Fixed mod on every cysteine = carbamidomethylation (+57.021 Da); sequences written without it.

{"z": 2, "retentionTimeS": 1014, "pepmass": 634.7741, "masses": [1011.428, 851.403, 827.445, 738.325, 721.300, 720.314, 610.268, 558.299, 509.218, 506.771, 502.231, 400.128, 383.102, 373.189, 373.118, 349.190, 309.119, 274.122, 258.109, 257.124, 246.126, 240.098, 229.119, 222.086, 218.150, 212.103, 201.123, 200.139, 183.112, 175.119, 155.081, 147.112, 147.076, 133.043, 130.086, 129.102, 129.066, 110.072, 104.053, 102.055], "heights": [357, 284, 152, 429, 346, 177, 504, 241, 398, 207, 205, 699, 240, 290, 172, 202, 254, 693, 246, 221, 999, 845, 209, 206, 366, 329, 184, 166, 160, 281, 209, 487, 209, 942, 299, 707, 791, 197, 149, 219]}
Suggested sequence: EQCLQTCMAK 99%
Chemical formula: C49H85N15O18S3; Monoisotopic mass: 1267.5359 Da; Bond coverage: 8 of 9; Protein: Actinia tenebrosa protease inhibitors (LOC106563244, A0A1S3KZK6); Residues: 139-148; Species: Salmo salar; Precursor neutral mass: 1267.534 Da
Ions assigned:
102.06  a1
104.05  M immonium
129.10  y1-H2O
130.09  y1-NH3
133.04  C(cam) immonium
147.11  y1
200.14  y2-H2O
201.12  y2-NH3
218.15  y2
240.10  b2-H2O
246.13  internal CL-CO
258.11  b2
274.12  internal CL
349.19  y3
400.13  b3-H2O
509.22  y4
610.27  y5
720.31  y6-H2O
721.30  y6-NH3
738.33  y6
851.40  y7

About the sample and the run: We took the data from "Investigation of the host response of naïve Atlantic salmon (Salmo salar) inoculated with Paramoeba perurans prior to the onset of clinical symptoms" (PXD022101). Sample: Salmo salar. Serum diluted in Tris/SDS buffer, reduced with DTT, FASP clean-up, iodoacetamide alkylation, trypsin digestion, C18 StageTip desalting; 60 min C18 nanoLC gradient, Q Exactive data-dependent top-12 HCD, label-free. Conditions of this sample: material: blood serum. Enzyme used for proteolysis: trypsin. Instrument and fragmentation method: Q Exactive, HCD.